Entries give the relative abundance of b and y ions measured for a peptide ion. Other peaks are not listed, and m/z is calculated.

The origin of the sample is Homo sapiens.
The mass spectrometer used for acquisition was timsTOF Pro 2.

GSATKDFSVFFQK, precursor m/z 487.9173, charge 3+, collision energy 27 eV
569.308 100 <y4>
794.368 89 <b8>
623.827 81 <y10++>
573.303 68 <y9++>
422.240 62 <y3>
275.171 61 <y2>
755.409 42 <y6>
1017.504 41 <y8>
560.267 29 <b6>
902.477 29 <y7>
668.377 28 <y5>

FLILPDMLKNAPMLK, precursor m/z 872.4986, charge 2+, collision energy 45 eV
374.244 100 <b3>
261.160 50 <b2>
1257.669 47 <y11>
1256.707 27 <b11>
801.465 26 <y7>
1370.753 25 <y12>
487.328 25 <b4>
673.370 25 <y6>
1045.590 24 <y9>
1160.617 19 <y10>
559.327 19 <y5>
260.197 13 <y2>
488.290 10 <y4>
1484.800 7 <b13>
1071.627 6 <b9>
830.448 5 <b7>
914.549 5 <y8>
1483.838 5 <y13>

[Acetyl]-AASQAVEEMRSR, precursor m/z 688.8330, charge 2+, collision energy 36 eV
400.183 100 <b4>
1105.542 54 <y9>
678.335 44 <y5>
807.378 43 <y6>
549.293 41 <y4>
977.483 38 <y8>
699.331 33 <b7>
1192.574 32 <y10>
272.124 30 <b3>
1115.515 30 <b10>
906.446 10 <y7>
1202.547 10 <b11>
471.220 9 <b5>

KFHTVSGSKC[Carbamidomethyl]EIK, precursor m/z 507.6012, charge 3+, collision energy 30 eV
411.213 100 <y7++>
549.270 78 <y4>
514.277 65 <b4>
623.316 58 <y11++>
413.230 57 <b3>
454.729 52 <y8++>
821.419 52 <y7>
389.239 49 <y3>
1108.567 46 <y10>
908.451 43 <y8>
554.787 42 <y10++>
486.767 40 <b9++>
631.303 38 <b11++>
1007.519 31 <y9>
613.346 29 <b5>
504.263 26 <y9++>
566.782 25 <b10++>
700.378 12 <b6>
260.197 11 <y2>
677.365 11 <y5>
764.397 11 <y6>

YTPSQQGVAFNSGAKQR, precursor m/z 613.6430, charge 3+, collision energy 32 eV
760.406 100 <y7>
502.310 85 <y4>
559.331 66 <y5>
567.804 62 <y11++>
978.512 56 <y9>
787.905 55 <y15++>
739.379 52 <y14++>
907.474 46 <y8>
323.685 42 <y6++>
646.363 39 <y6>
1134.601 30 <y11>
489.759 26 <y9++>
431.272 24 <y3>
1077.580 24 <y10>
631.834 23 <y12++>
695.863 20 <y13++>
265.118 10 <b2>
303.178 10 <y2>
175.119 9 <y1>